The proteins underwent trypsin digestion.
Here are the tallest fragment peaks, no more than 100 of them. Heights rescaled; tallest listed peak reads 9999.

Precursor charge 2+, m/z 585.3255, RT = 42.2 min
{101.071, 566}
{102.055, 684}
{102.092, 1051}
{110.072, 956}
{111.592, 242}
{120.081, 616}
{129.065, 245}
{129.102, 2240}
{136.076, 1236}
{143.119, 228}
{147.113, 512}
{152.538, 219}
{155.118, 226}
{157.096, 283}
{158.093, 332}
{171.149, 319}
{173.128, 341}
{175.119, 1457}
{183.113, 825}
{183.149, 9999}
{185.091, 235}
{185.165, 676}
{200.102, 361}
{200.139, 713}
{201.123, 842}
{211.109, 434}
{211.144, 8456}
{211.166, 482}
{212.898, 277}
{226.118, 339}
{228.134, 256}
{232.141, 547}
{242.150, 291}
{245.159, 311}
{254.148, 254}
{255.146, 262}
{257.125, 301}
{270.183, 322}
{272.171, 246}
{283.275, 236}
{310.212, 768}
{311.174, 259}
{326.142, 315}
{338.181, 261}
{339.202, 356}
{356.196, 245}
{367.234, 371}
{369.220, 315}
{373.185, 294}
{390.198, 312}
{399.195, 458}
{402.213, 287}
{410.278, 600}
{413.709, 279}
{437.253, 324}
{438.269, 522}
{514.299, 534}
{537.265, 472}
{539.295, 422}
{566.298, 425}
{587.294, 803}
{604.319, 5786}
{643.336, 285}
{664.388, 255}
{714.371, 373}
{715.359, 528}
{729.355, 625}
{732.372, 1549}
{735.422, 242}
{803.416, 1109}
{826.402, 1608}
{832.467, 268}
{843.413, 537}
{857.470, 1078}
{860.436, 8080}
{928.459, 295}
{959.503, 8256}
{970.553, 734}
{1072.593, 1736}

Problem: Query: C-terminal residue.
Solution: The residue is arginine (R).

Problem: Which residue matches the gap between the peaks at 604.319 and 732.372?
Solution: Here the gap is 128.053, a match for glutamine (Q) with its residue mass of 128.059.

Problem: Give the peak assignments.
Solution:
y1 175.119
y2 232.141
y5 604.319
y6 732.372
y7 803.416
y7++ 402.213
y8 860.436
y9 959.503
y10 1072.593
b2 211.144
b3 310.212
b4 367.234
b5 438.269
y1-NH3 158.093
y5-NH3 587.294
y6-NH3 715.359
y8-NH3 843.413
a2 183.149
a5 410.278
internal-GA 129.065
internal-VG-CO 129.102
internal-VG 157.096
internal-AQ 200.102
internal-QP 226.118
internal-VGA 228.134
internal-GAQ 257.125
internal-LVG 270.183
internal-QPF 373.185
imm Q 101.071
imm F 120.081

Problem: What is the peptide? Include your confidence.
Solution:
#1 PLVGAQPFQGR (high)

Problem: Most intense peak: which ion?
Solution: m/z: 183.149 | Ion: a2 | Description: the first 2 residues (PL), charge 1+, minus CO

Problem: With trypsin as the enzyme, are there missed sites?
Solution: Zero.

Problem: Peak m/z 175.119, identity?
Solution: At m/z 175.119: y1, corresponding to the last residue (R), charge 1+.